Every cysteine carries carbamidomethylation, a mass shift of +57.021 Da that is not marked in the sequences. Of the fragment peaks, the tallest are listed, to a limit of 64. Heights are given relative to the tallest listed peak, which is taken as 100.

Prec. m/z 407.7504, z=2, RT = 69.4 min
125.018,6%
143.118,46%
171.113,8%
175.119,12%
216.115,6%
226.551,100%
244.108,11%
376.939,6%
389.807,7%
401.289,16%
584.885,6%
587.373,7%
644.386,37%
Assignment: GLGWILR
Confidence: confident, 98%
Next best: -
Mods: none
Theoretical neutral mass: 813.4861 Da
Error: +0.2 ppm
Share of listed intensity explained: 53%
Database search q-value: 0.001
Order not shown by the fragments: G1-L2
Annotation:
125.018,6% ?
143.118,46% a2
171.113,8% b2
175.119,12% y1
216.115,6% internal-GW-28
226.551,100% ?
244.108,11% internal-GW
376.939,6% ?
389.807,7% ?
401.289,16% y3
584.885,6% ?
587.373,7% y4
644.386,37% y5

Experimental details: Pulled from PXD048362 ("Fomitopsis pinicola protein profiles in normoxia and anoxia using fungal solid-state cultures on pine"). Organism(s): Fomitopsis pinicola. Peptides were produced with trypsin as the protease. The mass spectrometer was Orbitrap Exploris 480.